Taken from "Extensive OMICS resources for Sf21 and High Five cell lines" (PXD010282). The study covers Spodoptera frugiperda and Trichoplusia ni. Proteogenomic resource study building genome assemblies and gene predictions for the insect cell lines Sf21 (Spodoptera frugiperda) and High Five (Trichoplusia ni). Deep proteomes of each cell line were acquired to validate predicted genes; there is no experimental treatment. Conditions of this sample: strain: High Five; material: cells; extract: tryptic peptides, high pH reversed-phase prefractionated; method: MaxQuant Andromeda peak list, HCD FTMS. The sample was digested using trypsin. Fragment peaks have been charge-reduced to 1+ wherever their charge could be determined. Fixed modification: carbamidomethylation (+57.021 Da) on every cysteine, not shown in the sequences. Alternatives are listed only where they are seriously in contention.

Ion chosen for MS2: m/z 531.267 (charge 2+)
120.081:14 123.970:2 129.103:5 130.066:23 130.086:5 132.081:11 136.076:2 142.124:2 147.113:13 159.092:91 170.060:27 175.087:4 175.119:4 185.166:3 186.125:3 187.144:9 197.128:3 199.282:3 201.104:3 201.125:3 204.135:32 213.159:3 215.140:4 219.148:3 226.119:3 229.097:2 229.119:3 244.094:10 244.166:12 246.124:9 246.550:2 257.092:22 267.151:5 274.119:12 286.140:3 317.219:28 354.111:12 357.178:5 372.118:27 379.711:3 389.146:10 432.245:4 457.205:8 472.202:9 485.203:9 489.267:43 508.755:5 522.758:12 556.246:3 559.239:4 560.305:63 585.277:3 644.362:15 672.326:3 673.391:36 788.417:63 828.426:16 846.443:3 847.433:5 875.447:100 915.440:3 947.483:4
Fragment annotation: 129.103 y1-H2O, 130.086 y1-NH3, 147.113 y1, 159.092 immonium W, 186.125 y2-H2O, 201.125 DL-CO internal, 204.135 y2, 229.119 DL internal, 244.094 AGD internal, 246.124 a2, 274.119 b2, 286.140 GDI internal, 317.219 y3, 357.178 DLAG internal, 389.146 b3, 432.245 y4, 489.267 y5, 522.758 p-NH3^2+, 560.305 y6, 673.391 y7, 788.417 y8, 875.447 y9
Hits:
- WSDLAGDIGK: confident, 99%
Modified residues: none; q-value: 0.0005; From protein: Uncharacterized protein LOC113498285 (LOC113498285, A0A7E5W162); Protein's organism: Trichoplusia ni; Observed mass: 1060.519 Da